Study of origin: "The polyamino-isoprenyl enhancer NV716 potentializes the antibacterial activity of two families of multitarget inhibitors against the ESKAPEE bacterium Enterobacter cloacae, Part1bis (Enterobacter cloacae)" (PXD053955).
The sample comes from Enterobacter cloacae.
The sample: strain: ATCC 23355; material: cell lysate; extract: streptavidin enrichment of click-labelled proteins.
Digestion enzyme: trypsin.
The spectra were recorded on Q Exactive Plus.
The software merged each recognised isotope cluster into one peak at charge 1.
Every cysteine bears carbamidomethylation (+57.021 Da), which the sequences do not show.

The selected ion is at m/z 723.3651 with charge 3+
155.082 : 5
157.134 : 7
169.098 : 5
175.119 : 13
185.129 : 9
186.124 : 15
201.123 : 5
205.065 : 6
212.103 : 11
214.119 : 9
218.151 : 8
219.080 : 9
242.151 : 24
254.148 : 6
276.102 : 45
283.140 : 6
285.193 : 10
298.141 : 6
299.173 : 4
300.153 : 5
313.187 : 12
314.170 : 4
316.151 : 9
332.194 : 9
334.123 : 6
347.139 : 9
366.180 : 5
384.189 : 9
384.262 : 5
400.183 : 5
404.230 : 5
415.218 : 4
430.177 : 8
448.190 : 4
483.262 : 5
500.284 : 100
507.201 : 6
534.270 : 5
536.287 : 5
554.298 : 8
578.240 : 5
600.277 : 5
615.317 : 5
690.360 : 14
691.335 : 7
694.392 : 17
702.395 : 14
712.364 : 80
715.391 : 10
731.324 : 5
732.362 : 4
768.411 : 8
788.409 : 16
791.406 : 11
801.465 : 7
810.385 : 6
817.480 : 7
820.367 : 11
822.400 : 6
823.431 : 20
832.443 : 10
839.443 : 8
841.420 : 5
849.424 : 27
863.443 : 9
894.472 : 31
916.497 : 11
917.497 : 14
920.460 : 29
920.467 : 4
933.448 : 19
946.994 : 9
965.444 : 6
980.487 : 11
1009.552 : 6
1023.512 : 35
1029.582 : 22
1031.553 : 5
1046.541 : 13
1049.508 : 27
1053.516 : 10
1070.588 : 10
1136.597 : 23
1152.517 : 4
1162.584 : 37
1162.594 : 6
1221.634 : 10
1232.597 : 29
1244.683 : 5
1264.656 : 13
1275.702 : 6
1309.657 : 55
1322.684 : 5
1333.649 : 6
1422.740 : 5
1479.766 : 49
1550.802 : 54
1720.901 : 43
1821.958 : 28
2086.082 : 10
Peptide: AGM(+15.99)ATGLAGLFIEAHPDPANAK
P(correct): 0.99
Calculated mass: 2167.0732 Da
Intensity explained: 54%
Precursor neutral mass: 2167.073 Da
Order not fixed by the main ion series: A1-M3, P18-A19, A21-K22
Explained peaks:
int. LA-CO: 157.134
int. PA: 169.098
int. LA: 185.129
y(2)-NH3: 201.123
int. GM(+15.99): 205.065
b(3)-CH4SO: 212.103
y(2): 218.151
int. M(+15.99)A: 219.080
int. GLA: 242.151
b(3): 276.102
b(4)-CH4SO: 283.140
int. GLAG: 299.173
int. IEA: 314.170
y(3): 332.194
b(4): 347.139
b(5)-CH4SO: 384.189
b(5)-H2O: 430.177
b(5): 448.190
y(5)-NH3: 483.262
y(5): 500.284
b(7)-CH4SO: 554.298
b(7)-H2O: 600.277
y(6): 615.317
y(7): 712.364
y(16)²⁺: 832.443
b(10)-H2O: 841.420
y(8): 849.424
y(9): 920.460
y(19)²⁺: 946.994
y(10): 1049.508
y(11): 1162.584
y(12): 1309.657
y(13): 1422.740
y(14): 1479.766
y(15): 1550.802
y(17): 1720.901
y(18): 1821.958